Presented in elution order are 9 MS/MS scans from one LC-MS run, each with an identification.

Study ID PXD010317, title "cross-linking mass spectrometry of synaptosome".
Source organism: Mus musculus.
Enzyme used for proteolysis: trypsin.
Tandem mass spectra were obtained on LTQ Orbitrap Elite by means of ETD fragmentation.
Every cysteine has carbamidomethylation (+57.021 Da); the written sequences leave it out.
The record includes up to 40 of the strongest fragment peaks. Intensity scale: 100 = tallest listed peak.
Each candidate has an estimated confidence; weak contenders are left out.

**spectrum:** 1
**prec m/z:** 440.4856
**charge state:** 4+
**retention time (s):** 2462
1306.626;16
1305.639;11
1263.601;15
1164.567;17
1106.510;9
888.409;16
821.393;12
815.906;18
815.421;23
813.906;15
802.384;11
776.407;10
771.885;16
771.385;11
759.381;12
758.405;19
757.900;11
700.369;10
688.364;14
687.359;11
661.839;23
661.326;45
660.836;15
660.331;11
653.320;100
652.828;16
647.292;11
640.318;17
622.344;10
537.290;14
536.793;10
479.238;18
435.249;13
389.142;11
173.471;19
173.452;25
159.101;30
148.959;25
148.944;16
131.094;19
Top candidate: LDSPSRSPSKVEVTEK
P(correct): 90%
Precursor error: -1.5 ppm
Peaks accounted for:
ion	m/z
z1 +K	131.09
z6	688.36
z11++	622.34
z14++ +SPS	757.90
c10++	536.79
c13++ +VEV	700.37
c15++ +TE	815.42
c7-H	759.38
z14++ M+1	758.41

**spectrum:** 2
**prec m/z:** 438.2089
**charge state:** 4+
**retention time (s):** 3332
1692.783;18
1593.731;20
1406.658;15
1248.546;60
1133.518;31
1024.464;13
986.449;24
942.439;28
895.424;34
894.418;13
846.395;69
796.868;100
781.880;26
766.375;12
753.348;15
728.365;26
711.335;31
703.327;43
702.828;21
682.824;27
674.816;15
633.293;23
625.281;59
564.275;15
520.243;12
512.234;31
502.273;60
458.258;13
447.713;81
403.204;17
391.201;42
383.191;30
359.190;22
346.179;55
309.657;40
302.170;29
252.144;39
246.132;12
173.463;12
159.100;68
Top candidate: DGRGVEPEEFDRTSR
P(correct): 99%
Precursor error: -0.7 ppm
Peaks accounted for:
ion	m/z
z1 +R	159.10
z2 +S	246.13
z4++ +RT	252.14
z5++ +D	309.66
z6++ +F	383.19
z7 +E	894.42
z7++	447.71
z8++ +E	512.23
z10++ +EP	625.28
z11++ +V	674.82
z12++ +G	703.33
c3 +DGR	346.18
c4 +G	403.20
c5 +V	502.27
c7 +EP	728.37
c9 +EE	986.45
c10 +F	1133.52
c11 +D	1248.55
c12++ +R	702.83
c13++ +T	753.35
c14++ +S	796.87
z7+H	895.42
z8+H	1024.46
z12+H	1406.66

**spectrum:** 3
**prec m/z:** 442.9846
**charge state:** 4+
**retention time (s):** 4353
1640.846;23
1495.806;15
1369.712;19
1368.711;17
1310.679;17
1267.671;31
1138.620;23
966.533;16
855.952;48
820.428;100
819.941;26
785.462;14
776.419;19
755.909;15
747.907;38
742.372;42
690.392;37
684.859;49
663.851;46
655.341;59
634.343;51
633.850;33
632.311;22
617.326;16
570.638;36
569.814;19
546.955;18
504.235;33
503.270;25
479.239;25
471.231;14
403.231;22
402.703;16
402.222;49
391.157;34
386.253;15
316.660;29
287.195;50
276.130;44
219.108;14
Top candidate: GGSGDILLVHATETDRK
P(correct): 99%
Precursor error: -1.3 ppm
Peaks accounted for:
ion	m/z
z2 +RK	287.20
z3 +D	402.22
z4 +T	503.27
z5 +E	632.31
z5++	316.66
z7++ +AT	402.70
z8++ +H	471.23
z11++ +LLV	633.85
z12++ +I	690.39
z13++ +D	747.91
z14++ +G	776.42
z15+++ +S	546.96
c3 +GGS	219.11
c4 +G	276.13
c5 +D	391.16
c7 +IL	617.33
c10 +LVH	966.53
c12 +AT	1138.62
c12++	569.81
c13 +E	1267.67
c14 +T	1368.71
c14++	684.86
c15++ +D	742.37
c16++ +R	820.43
z3+H	403.23
z13+H	1495.81
c14 M+1	1369.71

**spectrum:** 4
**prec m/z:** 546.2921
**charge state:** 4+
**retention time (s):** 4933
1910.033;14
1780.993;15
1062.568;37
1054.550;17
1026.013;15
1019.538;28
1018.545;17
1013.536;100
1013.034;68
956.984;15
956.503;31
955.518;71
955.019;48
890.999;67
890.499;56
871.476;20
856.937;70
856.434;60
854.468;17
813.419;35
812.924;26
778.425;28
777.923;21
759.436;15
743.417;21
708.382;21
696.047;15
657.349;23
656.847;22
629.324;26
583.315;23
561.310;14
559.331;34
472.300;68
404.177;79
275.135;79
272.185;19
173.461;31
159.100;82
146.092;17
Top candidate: QEEKPKPDPVFQSPSTVLR
P(correct): 99%
Precursor error: -1.7 ppm
Peaks accounted for:
ion	m/z
y7	759.44
z1 +R	159.10
z2 +L	272.19
z4 +TV	472.30
z5 +S	559.33
z7 +SP	743.42
z8 +Q	871.48
z9 +F	1018.55
z14++	777.92
z16++ +KP	890.50
z17++ +E	955.02
z18++ +E	1019.54
c1 +Q	146.09
c2 +E	275.14
c3 +E	404.18
c5 +KP	629.32
c7 +KP	854.47
c10++ +DPV	583.32
c11++ +F	656.85
c14++ +QSP	812.92
c15++ +S	856.43
c17++ +TV	956.50
c18++ +L	1013.03
z16+H	1780.99
z17+H	1910.03
c11++ M+1	657.35
z14++ M+1	778.43
c14++ M+1	813.42
c15++ M+1	856.94
z16++ M+1	891.00
z17++ M+1	955.52
c18++ M+1	1013.54

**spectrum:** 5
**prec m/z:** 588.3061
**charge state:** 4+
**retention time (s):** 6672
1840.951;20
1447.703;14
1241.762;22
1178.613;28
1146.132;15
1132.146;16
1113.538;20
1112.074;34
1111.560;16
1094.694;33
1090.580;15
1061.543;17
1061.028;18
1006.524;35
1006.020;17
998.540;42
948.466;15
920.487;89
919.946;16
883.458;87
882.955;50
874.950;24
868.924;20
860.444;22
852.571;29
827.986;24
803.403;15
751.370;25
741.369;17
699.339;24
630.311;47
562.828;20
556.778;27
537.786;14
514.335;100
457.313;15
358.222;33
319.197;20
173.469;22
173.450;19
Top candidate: TLKPGTMSPEAFLQEAQVM[Oxidation]KK
P(correct): 90%
Precursor error: -5.1 ppm
Peaks accounted for:
ion	m/z
z9++	537.79
z14++	803.40
z15++ +M	868.92
c4	457.31
c5 +G	514.34

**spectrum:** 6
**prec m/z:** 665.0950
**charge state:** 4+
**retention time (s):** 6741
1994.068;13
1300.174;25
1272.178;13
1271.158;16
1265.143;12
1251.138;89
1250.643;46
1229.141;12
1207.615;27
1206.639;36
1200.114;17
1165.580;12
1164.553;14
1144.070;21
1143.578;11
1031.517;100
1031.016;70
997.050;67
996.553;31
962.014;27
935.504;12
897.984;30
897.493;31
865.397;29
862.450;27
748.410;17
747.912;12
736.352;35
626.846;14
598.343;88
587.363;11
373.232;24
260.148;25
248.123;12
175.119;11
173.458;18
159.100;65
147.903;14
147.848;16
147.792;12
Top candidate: TEVPYEELWLEEGKPSRQPLTR
P(correct): 90%
Precursor error: +0.5 ppm
Peaks accounted for:
ion	m/z
y1 +R	175.12
z1 +R	159.10
z2 +T	260.15
z3 +L	373.23
z5 +QP	598.34
z11++	626.85
z13++ +LE	747.91
z15++ +LW	897.49
z16++ +E	962.01
c2 +TE	248.12
c6	736.35
c7 +E	865.40
c9 +LW	1164.55
c17++	1031.02
c19++ +QP	1143.58
c20++ +L	1200.11
c21++ +T	1250.64
z13++ M+1	748.41
c17++ M+1	1031.52
c19++ M+1	1144.07
c21++ M+1	1251.14

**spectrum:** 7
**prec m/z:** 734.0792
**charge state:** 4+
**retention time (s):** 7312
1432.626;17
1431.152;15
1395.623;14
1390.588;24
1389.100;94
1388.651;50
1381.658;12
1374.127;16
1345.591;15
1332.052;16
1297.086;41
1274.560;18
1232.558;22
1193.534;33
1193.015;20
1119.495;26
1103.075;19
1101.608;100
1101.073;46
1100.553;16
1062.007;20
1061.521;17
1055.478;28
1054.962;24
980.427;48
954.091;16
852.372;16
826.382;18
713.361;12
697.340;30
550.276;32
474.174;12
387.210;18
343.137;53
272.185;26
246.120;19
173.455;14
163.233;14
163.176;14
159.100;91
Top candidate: GDAGADEAVPRHDSSYGTFASEFYDLR
P(correct): 90%
Precursor error: -0.8 ppm
Peaks accounted for:
ion	m/z
y5	713.36
z1 +R	159.10
z2 +L	272.19
z3 +D	387.21
z4 +Y	550.28
z5 +F	697.34
z6 +E	826.38
z10	1232.56
z26+++	954.09
c14	1395.62
c21++	1054.96
c22++ +E	1119.50
c23++ +F	1193.02
c24++ +Y	1274.56
c25++ +D	1332.05

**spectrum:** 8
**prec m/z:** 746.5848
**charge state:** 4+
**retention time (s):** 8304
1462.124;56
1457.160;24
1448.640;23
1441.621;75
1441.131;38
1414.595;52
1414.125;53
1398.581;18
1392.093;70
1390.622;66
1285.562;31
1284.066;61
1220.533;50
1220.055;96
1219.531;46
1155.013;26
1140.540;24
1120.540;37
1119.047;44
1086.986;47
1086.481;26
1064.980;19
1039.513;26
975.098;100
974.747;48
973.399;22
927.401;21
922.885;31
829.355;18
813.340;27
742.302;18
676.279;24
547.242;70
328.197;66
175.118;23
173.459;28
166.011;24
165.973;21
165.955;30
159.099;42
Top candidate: STLMNTLFNTTFETEEASHHEECVR
P(correct): 90%
Precursor error: -0.8 ppm
Peaks accounted for:
ion	m/z
y1 +R	175.12
y6	829.36
z1 +R	159.10
z4 +ECV	547.24
z5 +E	676.28
z6 +H	813.34
z15++	922.89
z16++ +T	973.40
c9	1039.51
c10 +T	1140.54
c19++	1086.48
c20++ +H	1155.01
c21++ +E	1219.53
c22++ +E	1284.07
c19++ M+1	1086.99

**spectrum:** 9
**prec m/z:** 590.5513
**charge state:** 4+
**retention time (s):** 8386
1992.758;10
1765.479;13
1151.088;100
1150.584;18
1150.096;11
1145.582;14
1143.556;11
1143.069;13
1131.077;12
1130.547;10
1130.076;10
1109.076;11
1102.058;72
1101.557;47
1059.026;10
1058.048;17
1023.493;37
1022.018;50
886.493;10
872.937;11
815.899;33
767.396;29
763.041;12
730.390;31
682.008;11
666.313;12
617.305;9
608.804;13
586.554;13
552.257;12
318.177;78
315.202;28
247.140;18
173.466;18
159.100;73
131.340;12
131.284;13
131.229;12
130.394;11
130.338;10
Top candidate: QTAMPAISVLDLMQDEERRR
P(correct): 90%
Precursor error: -1.0 ppm
Peaks accounted for:
ion	m/z
z1 +R	159.10
z2 +R	315.20
z8++	552.26
z9++ +L	608.80
z10++ +D	666.31
z13++ +SVL	815.90
z17++	1022.02
c2 +QT	247.14
c3 +A	318.18
c6 +MPA	617.31
c7 +I	730.39
c18++	1023.49
c19++ +R	1101.56
c19++ M+1	1102.06